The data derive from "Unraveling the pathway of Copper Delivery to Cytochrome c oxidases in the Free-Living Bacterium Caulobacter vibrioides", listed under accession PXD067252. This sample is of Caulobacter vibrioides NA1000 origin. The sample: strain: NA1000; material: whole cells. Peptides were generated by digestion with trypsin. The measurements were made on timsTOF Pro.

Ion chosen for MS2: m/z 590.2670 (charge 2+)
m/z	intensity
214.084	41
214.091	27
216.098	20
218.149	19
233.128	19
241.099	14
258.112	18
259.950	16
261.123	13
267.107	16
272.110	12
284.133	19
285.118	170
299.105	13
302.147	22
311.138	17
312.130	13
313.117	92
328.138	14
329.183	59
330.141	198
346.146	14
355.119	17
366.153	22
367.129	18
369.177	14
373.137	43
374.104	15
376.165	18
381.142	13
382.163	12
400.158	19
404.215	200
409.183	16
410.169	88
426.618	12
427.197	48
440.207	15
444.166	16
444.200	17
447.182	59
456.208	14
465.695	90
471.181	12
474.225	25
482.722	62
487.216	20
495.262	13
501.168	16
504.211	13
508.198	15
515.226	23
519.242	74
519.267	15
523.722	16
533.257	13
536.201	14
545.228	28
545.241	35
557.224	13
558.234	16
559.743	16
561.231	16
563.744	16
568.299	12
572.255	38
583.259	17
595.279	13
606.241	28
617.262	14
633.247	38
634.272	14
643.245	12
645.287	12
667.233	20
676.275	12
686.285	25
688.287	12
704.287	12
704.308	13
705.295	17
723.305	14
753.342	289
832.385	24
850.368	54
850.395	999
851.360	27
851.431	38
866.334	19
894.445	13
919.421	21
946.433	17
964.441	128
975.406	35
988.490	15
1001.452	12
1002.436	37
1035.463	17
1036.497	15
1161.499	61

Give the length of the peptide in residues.
A total of 12 residues.

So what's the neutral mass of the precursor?
Result 1178.519 Da; calc: (m/z − 1.00728) × 2.

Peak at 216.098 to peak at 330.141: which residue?
The step is 114.043; asparagine (N) has residue mass 114.043 and matches it.

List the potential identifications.
* SGANPYADGEAK [0.99]

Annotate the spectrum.
b3 (216.098), y2 (218.149), internal-PY-CO (233.128), internal-PY (261.123), a4 (302.147), b4-H2O (312.130), b4-NH3 (313.117), y3-H2O (329.183), b4 (330.141), internal-ADGE (373.137), y4 (404.215), b5-H2O (409.183), b5-NH3 (410.169), b5 (427.197), y9(2+) (482.722), internal-PYADG (504.211), y5 (519.242), b6-H2O (572.255), internal-PYADGE (633.247), y7 (753.342), y8-H2O (832.385), y8 (850.395), y9-H2O (946.433), y9 (964.441), y10 (1035.463)

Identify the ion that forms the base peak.
What appears at m/z 850.395 is y8, namely the last 8 residues (PYADGEAK), charge 1+.